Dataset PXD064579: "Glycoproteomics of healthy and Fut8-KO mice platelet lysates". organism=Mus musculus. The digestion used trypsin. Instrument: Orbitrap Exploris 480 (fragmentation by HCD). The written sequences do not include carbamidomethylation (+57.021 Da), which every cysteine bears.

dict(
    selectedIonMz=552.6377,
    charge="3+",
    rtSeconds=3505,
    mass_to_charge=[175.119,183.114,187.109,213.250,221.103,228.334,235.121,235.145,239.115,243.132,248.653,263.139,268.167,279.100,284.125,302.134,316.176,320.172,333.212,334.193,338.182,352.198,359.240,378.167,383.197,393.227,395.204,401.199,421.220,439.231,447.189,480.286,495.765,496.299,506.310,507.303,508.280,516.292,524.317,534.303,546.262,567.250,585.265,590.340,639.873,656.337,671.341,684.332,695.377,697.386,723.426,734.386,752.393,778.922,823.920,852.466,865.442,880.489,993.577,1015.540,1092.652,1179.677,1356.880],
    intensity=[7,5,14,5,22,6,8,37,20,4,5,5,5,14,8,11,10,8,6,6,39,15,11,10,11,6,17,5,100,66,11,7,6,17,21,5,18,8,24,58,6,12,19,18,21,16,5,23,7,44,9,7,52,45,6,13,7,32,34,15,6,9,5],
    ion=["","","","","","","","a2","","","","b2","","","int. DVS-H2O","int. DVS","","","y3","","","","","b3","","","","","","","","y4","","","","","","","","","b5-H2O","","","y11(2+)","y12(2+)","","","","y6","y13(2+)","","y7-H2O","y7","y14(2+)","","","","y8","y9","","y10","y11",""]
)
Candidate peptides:
* VYDVSVLKGSQFSVK (prob. 99%)
Theoretical neutral mass: 1654.8930 Da; Bonds covered: 11 of 14; Protein: Ly6g6f protein (Ly6g6f, B2RXM6); Residues: 121-135; Taxon: Mus musculus; Order taken from the database: S10-Q11, S13-K15
Likely co-fragmented peptide: DREPSVPHFKPEVQVYENIHLAR/5 at m/z 552.89, with 175.119 is y1 | 359.240 is y3 | 496.299 is y4 | 585.265 is b5 | 684.332 is b6 | 723.426 is y6 | 852.466 is y7 | 1015.540 is y8